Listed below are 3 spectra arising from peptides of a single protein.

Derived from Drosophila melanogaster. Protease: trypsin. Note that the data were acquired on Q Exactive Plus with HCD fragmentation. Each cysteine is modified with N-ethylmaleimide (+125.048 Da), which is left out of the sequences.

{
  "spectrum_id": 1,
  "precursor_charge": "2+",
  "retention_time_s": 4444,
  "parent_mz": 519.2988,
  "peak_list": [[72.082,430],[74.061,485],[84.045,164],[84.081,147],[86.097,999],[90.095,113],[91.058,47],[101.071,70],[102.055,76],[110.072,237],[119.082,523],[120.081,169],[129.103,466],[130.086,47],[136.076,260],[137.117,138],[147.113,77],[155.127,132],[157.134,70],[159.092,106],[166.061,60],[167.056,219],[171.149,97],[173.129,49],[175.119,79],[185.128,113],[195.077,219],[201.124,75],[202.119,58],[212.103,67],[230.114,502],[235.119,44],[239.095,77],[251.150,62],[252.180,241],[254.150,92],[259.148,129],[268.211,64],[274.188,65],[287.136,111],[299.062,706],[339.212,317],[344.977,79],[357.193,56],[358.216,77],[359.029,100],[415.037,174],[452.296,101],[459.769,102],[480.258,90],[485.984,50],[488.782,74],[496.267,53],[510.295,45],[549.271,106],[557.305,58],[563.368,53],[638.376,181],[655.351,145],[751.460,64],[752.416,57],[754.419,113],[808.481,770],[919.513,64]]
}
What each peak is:
74.06  a1
84.05  Imm-Q-NH3
86.10  Imm-L/I
101.07  Imm-Q
137.12  y1-H2O
155.13  y1
159.09  Imm-W
173.13  int(IS-CO)
201.12  int(IS)
202.12  a2
212.10  b2-H2O
230.11  b2
252.18  y2
287.14  b3
339.21  y3
357.19  int(GLW)
452.30  y4
459.77  y8-H2O(2+)
510.30  precursor-H2O(2+)
638.38  y5
751.46  y6
808.48  y7
919.51  y8-NH3
Interpretation: TQGLWISPK(+8.01)
Conf.: very strong

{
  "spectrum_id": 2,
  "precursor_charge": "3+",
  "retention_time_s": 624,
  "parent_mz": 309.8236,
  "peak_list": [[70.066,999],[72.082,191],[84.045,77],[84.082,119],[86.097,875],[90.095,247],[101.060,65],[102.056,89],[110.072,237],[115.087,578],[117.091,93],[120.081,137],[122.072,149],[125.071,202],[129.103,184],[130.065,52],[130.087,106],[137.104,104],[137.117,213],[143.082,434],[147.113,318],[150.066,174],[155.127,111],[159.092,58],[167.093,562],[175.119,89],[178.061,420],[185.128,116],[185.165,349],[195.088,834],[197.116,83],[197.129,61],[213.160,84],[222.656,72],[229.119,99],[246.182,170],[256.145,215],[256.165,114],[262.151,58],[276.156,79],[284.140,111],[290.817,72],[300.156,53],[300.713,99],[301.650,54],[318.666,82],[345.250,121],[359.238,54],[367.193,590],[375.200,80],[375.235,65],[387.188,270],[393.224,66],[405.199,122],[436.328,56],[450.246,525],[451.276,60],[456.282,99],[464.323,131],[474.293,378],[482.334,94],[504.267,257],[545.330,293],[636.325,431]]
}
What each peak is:
70.07  Imm-P
110.07  Imm-H
159.09  Imm-W
167.09  a2
185.13  y1
195.09  b2
197.12  y3(2+)
256.17  y2
290.82  y7(3+)
318.67  y5(2+)
367.19  y6(2+)
393.22  y3
450.25  y4
636.33  y5
Interpretation: GHPWGHAR(+10.01)
Conf.: very strong

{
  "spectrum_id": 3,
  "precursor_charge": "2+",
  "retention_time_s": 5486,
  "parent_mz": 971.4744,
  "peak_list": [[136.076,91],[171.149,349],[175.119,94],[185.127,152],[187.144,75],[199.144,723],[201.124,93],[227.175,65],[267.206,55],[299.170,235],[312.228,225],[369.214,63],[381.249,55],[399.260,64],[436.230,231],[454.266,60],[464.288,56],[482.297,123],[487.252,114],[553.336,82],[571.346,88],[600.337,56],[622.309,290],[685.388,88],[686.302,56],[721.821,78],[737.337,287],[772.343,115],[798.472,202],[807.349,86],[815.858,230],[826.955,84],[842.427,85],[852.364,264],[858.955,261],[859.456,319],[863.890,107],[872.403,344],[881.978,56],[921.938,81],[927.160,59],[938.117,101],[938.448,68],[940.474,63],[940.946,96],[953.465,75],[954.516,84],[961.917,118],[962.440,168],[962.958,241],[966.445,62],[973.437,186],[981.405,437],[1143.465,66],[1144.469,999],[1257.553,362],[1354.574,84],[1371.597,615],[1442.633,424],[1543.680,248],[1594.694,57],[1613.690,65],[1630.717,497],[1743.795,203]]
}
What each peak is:
136.08  Imm-Y
171.15  a2
185.13  y1
199.14  b2
201.12  int(IS)
299.17  y2
312.23  b3
381.25  b4-H2O
399.26  b4
436.23  y3
482.30  b5-H2O
553.34  b6-H2O
571.35  b6
622.31  y4
685.39  b7
686.30  y10(2+)
721.82  y11(2+)
737.34  y5
772.34  y12(2+)
798.47  b8
807.35  y13-NH3(2+)
815.86  y13(2+)
852.36  y6
863.89  y14-NH3(2+)
872.40  y14(2+)
921.94  y15(2+)
962.96  precursor-NH3(2+)
981.41  y7
1144.47  y8
1257.55  y9
1354.57  y10-NH3
1371.60  y10
1442.63  y11
1543.68  y12
1613.69  y13-NH3
1630.72  y13
1743.80  y14
Interpretation: VVISTANLYEDDWHNR(+10.01)
Conf.: very strong

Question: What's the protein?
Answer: Tyrosyl-DNA phosphodiesterase 1 (Tdp1, Q9VQM4).

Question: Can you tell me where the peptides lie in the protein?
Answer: VVISTANLYEDDWHNR (263-278), TQGLWISPK (279-287), GHPWGHAR (356-363).

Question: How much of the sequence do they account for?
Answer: 33 of 580 residues covered (6%).